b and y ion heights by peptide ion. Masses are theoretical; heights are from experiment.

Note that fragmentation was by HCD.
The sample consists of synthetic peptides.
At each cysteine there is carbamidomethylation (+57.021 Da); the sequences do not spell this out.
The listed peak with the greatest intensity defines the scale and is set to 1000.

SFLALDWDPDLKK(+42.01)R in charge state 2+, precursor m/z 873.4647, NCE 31
175.12 ; intensité 60 <y1+>
235.11 ; intensité 340 <b2+>
348.19 ; intensité 390 <b3+>
419.23 ; intensité 270 <b4+>
473.32 ; intensité 30 <y3+>
532.31 ; intensité 50 <b5+>
550.30 ; intensité 50 <y8++>
586.40 ; intensité 170 <y4+>
607.81 ; intensité 50 <y9++>
647.34 ; intensité 40 <b6+>
664.35 ; intensité 70 <y10++>
699.87 ; intensité 80 <y11++>
701.43 ; intensité 10 <y5+>
756.41 ; intensité 50 <y12++>
798.48 ; intensité 1000 <y6+>
913.51 ; intensité 210 <y7+>
948.45 ; intensité 20 <b8+>
1099.59 ; intensité 290 <y8+>
1214.62 ; intensité 430 <y9+>
1327.70 ; intensité 220 <y10+>
1398.74 ; intensité 150 <y11+>
1511.82 ; intensité 20 <y12+>

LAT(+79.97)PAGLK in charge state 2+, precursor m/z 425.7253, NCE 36
147.11 ; intensité 370 <y1+>
185.13 ; intensité 230 <b2+>
243.16 ; intensité 190 <y5++>
260.20 ; intensité 90 <y2+>
317.22 ; intensité 420 <y3+>
366.14 ; intensité 60 <b3+>
388.26 ; intensité 310 <y4+>
485.31 ; intensité 1000 <y5+>
737.36 ; intensité 40 <y7+>

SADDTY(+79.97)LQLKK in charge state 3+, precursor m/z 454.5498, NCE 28
147.11 ; intensité 360 <y1+>
159.08 ; intensité 650 <b2+>
274.10 ; intensité 30 <b3+>
275.21 ; intensité 280 <y2+>
388.29 ; intensité 260 <y3+>
436.74 ; intensité 100 <y6++>
487.26 ; intensité 640 <y7++>
516.35 ; intensité 210 <y4+>
544.77 ; intensité 510 <y8++>
602.29 ; intensité 1000 <y9++>
629.43 ; intensité 380 <y5+>
637.81 ; intensité 250 <y10++>
872.46 ; intensité 360 <y6+>
973.51 ; intensité 230 <y7+>
1088.54 ; intensité 40 <y8+>

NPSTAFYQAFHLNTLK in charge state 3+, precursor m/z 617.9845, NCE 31
147.11 ; intensité 460 <y1+>
212.10 ; intensité 470 <b2+>
260.20 ; intensité 140 <y2+>
299.14 ; intensité 80 <b3+>
361.24 ; intensité 110 <y3+>
363.22 ; intensité 210 <y6++>
400.18 ; intensité 20 <b4+>
436.75 ; intensité 120 <y7++>
471.22 ; intensité 30 <b5+>
472.27 ; intensité 160 <y8++>
475.29 ; intensité 260 <y4+>
536.30 ; intensité 260 <y9++>
588.37 ; intensité 380 <y5+>
617.83 ; intensité 990 <y10++>
689.33 ; intensité 20 <b12++>
691.37 ; intensité 1000 <y11++>
725.43 ; intensité 520 <y6+>
726.89 ; intensité 520 <y12++>
777.41 ; intensité 300 <y13++>
820.93 ; intensité 270 <y14++>
869.45 ; intensité 40 <y15++>
872.50 ; intensité 400 <y7+>
943.54 ; intensité 510 <y8+>
1071.59 ; intensité 230 <y9+>
1234.66 ; intensité 160 <y10+>
1381.73 ; intensité 50 <y11+>
1452.76 ; intensité 10 <y12+>

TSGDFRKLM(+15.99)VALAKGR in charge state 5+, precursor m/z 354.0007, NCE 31
175.12 ; intensité 290 <y1+>
180.62 ; intensité 60 <y3++>
189.09 ; intensité 90 <b2+>
216.14 ; intensité 110 <y4++>
232.14 ; intensité 990 <y2+>
272.68 ; intensité 90 <y5++>
308.20 ; intensité 120 <y6++>
357.73 ; intensité 60 <y7++>
360.24 ; intensité 770 <y3+>
361.14 ; intensité 40 <b4+>
368.23 ; intensité 20 <y10+++>
431.27 ; intensité 1000 <y4+>
469.29 ; intensité 140 <y12+++>
507.63 ; intensité 70 <y13+++>
526.64 ; intensité 110 <y14+++>
544.36 ; intensité 570 <y5+>
615.39 ; intensité 390 <y6+>
714.46 ; intensité 90 <y7+>

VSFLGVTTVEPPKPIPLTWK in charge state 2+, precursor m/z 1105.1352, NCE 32
147.11 ; intensité 50 <y1+>
187.11 ; intensité 20 <b2+>
333.19 ; intensité 120 <y2+>
334.18 ; intensité 80 <b3+>
434.24 ; intensité 110 <y3+>
447.26 ; intensité 40 <b4+>
504.28 ; intensité 180 <b5+>
547.32 ; intensité 20 <y4+>
588.86 ; intensité 40 <y10++>
603.35 ; intensité 110 <b6+>
644.38 ; intensité 470 <y5+>
704.40 ; intensité 40 <b7+>
753.44 ; intensité 20 <y13++>
803.96 ; intensité 50 <y14++>
805.45 ; intensité 30 <b8+>
853.50 ; intensité 20 <y15++>
854.51 ; intensité 250 <y7+>
882.01 ; intensité 20 <y16++>
938.55 ; intensité 40 <y17++>
939.04 ; intensité 40 <b18++>
982.61 ; intensité 50 <y8+>
1012.08 ; intensité 30 <y18++>
1033.56 ; intensité 30 <b10+>
1055.60 ; intensité 20 <y19++>
1079.66 ; intensité 70 <y9+>
1176.71 ; intensité 1000 <y10+>
1305.76 ; intensité 230 <y11+>
1404.82 ; intensité 140 <y12+>
1505.87 ; intensité 150 <y13+>
1565.89 ; intensité 30 <b15+>
1606.92 ; intensité 270 <y14+>
1763.01 ; intensité 70 <y16+>

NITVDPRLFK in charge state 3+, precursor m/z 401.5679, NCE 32
147.11 ; intensité 130 <y1+>
228.13 ; intensité 100 <b2+>
294.18 ; intensité 30 <y2+>
329.18 ; intensité 30 <b3+>
330.71 ; intensité 1000 <y5++>
388.23 ; intensité 30 <y6++>
407.27 ; intensité 20 <y3+>
437.76 ; intensité 30 <y7++>
488.28 ; intensité 50 <y8++>
563.37 ; intensité 20 <y4+>
660.42 ; intensité 590 <y5+>
775.45 ; intensité 50 <y6+>

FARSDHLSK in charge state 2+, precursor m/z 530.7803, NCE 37
147.11 ; intensité 350 <y1+>
219.11 ; intensité 40 <b2+>
234.14 ; intensité 620 <y2+>
289.14 ; intensité 20 <b5++>
343.68 ; intensité 1000 <y6++>
347.23 ; intensité 100 <y3+>
357.67 ; intensité 590 <b6++>
375.21 ; intensité 60 <b3+>
414.21 ; intensité 90 <b7++>
457.73 ; intensité 160 <b8++>
462.25 ; intensité 10 <b4+>
484.29 ; intensité 60 <y4+>
577.27 ; intensité 980 <b5+>
686.35 ; intensité 120 <y6+>
714.33 ; intensité 980 <b6+>
827.42 ; intensité 170 <b7+>
842.45 ; intensité 10 <y7+>
913.48 ; intensité 10 <y8+>
914.45 ; intensité 50 <b8+>

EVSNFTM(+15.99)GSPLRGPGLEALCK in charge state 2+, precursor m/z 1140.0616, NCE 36
147.11 ; intensité 190 <y1+>
229.12 ; intensité 170 <b2+>
307.14 ; intensité 1000 <y2+>
316.15 ; intensité 40 <b3+>
420.23 ; intensité 290 <y3+>
430.19 ; intensité 80 <b4+>
491.26 ; intensité 200 <y4+>
577.26 ; intensité 80 <b5+>
620.31 ; intensité 90 <y5+>
727.89 ; intensité 50 <y14++>
887.47 ; intensité 90 <y8+>
944.49 ; intensité 100 <y9+>
1100.59 ; intensité 80 <y10+>
1310.72 ; intensité 250 <y12+>
1397.76 ; intensité 90 <y13+>
1454.78 ; intensité 230 <y14+>
1788.86 ; intensité 50 <b17+>

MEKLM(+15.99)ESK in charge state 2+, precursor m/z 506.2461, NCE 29
147.11 ; intensité 636 <y1+>
234.14 ; intensité 682 <y2+>
261.09 ; intensité 557 <b2+>
363.19 ; intensité 114 <y3+>
376.20 ; intensité 455 <y6++>
440.73 ; intensité 227 <y7++>
502.27 ; intensité 136 <b4+>
510.22 ; intensité 307 <y4+>
623.31 ; intensité 682 <y5+>
649.30 ; intensité 34 <b5+>
751.40 ; intensité 1000 <y6+>
778.35 ; intensité 114 <b6+>
865.38 ; intensité 114 <b7+>
880.44 ; intensité 523 <y7+>

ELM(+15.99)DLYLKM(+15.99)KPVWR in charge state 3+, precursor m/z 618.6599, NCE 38
175.12 ; intensité 180 <y1+>
243.13 ; intensité 60 <b2+>
279.16 ; intensité 60 <y4++>
343.21 ; intensité 10 <y5++>
361.20 ; intensité 90 <y2+>
390.17 ; intensité 10 <b3+>
416.73 ; intensité 40 <y6++>
460.27 ; intensité 70 <y3+>
480.78 ; intensité 100 <y7++>
505.20 ; intensité 10 <b4+>
537.32 ; intensité 60 <y8++>
557.32 ; intensité 1000 <y4+>
618.85 ; intensité 110 <y9++>
675.39 ; intensité 70 <y10++>
685.41 ; intensité 260 <y5+>
732.91 ; intensité 60 <y11++>
806.42 ; intensité 30 <y12++>
832.45 ; intensité 120 <y6+>
960.54 ; intensité 90 <y7+>
1073.63 ; intensité 40 <y8+>
1236.69 ; intensité 10 <y9+>

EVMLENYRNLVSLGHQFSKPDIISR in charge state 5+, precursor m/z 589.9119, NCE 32
175.12 ; intensité 235 <y1+>
229.12 ; intensité 353 <b2+>
262.15 ; intensité 118 <y2+>
350.70 ; intensité 647 <y6++>
375.24 ; intensité 235 <y3+>
443.24 ; intensité 177 <y11+++>
462.25 ; intensité 118 <y12+++>
488.32 ; intensité 412 <y4+>
528.95 ; intensité 235 <y14+++>
531.80 ; intensité 118 <y9++>
561.98 ; intensité 59 <y15+++>
595.83 ; intensité 177 <y10++>
603.35 ; intensité 235 <y5+>
664.36 ; intensité 235 <y11++>
692.87 ; intensité 529 <y12++>
700.40 ; intensité 824 <y6+>
744.07 ; intensité 59 <y19+++>
749.41 ; intensité 177 <y13++>
782.09 ; intensité 177 <y20+++>
792.93 ; intensité 1000 <y14++>
825.10 ; intensité 471 <y21+++>
828.49 ; intensité 118 <y7+>
842.46 ; intensité 177 <y15++>
862.80 ; intensité 235 <y22+++>
915.53 ; intensité 177 <y8+>
1062.59 ; intensité 235 <y9+>
1190.65 ; intensité 118 <y10+>

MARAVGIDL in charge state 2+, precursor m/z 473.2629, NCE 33
132.10 ; intensité 640 <y1+>
203.08 ; intensité 20 <b2+>
247.13 ; intensité 710 <y2+>
293.66 ; intensité 20 <b6++>
359.19 ; intensité 120 <b3+>
407.72 ; intensité 20 <b8++>
430.22 ; intensité 100 <b4+>
529.29 ; intensité 250 <b5+>
586.31 ; intensité 1000 <b6+>
699.40 ; intensité 530 <b7+>
743.44 ; intensité 70 <y7+>
814.42 ; intensité 860 <b8+>

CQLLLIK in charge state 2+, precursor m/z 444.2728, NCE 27
147.11 ; intensité 910 <y1+>
260.20 ; intensité 580 <y2+>
289.10 ; intensité 630 <b2+>
373.28 ; intensité 450 <y3+>
402.18 ; intensité 480 <b3+>
486.36 ; intensité 430 <y4+>
515.26 ; intensité 410 <b4+>
599.45 ; intensité 1000 <y5+>
628.35 ; intensité 250 <b5+>
727.51 ; intensité 150 <y6+>
741.43 ; intensité 40 <b6+>